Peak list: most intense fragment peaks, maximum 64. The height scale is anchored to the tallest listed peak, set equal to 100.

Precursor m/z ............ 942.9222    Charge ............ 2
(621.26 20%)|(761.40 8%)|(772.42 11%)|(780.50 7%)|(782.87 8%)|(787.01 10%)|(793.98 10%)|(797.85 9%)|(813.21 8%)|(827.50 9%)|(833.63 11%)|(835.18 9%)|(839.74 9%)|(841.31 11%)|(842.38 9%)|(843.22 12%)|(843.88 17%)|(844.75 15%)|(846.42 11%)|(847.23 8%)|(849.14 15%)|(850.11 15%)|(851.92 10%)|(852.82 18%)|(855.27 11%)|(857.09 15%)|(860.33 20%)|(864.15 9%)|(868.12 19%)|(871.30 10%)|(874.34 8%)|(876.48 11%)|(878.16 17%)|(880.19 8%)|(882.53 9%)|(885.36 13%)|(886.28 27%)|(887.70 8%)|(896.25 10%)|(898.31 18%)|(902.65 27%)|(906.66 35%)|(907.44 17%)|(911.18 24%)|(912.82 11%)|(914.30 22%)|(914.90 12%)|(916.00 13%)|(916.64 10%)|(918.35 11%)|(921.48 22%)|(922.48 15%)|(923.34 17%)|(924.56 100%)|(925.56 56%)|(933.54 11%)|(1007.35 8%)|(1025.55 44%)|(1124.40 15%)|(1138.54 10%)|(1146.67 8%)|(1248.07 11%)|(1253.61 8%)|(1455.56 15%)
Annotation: y5 = 621.26; y7 +QE = 878.16; y8 +F = 1025.55; y9 +V = 1124.40; y10 +E = 1253.61; b7 = 761.40; b8 +V = 860.33; b8-NH3 = 843.22
Ranked matches:
1. SETLSNEVFQESEEEK	high
PTMs: none; Molecular formula: C78H121N19O35; Theoretical neutral mass: 1883.8272 Da; Bond coverage: 5 of 15; From protein: Protein Niban 1 (NIBAN1, Q9BZQ8); Protein positions: 611-626; Species: Homo sapiens; Peptide ends: one end was not made by the enzyme; Stretches of unproven order: S1-N6, Q10-E11, S12-K16

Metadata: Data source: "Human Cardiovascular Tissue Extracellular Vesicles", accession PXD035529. Recorded for this sample: organism: Homo sapiens; material: aortic valve tissue extracellular vesicles. The enzyme used for digestion was trypsin. MS/MS on Orbitrap Fusion Lumos, fragmentation by CID. The fragment scans are low resolution (about ±0.5 m/z).